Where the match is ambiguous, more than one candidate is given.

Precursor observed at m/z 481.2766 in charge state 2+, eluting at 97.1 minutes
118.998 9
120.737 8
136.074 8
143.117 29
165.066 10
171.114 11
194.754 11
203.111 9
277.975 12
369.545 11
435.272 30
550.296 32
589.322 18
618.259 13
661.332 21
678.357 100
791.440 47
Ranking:
1. GLIQDFIR (prob. 99%)
Modified residues: none
Elemental formula: C44H72N12O12
Precursor error: -0.6 ppm
Matched intensity: 71%
Bonds covered: 4 of 7
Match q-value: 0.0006
Protein: DNA-directed RNA polymerase subunit beta'' (rpoC2, P56764)
Organism: Arabidopsis thaliana
Measured neutral mass: 960.539 Da
Fragment matches: 678.357 is y5+, 791.440 is y6+, 550.296 is y4+, 435.272 is y3+, 143.117 is a2+, 661.332 is y5-NH3+, 171.114 is b2+

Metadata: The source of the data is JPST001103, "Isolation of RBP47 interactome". The sample was taken from Arabidopsis thaliana. Sample conditions: material: leaf; extract: anti-GFP immunoprecipitate, on-bead tryptic digest. The enzyme used for digestion was trypsin. Mass spectrometer used: LTQ Orbitrap.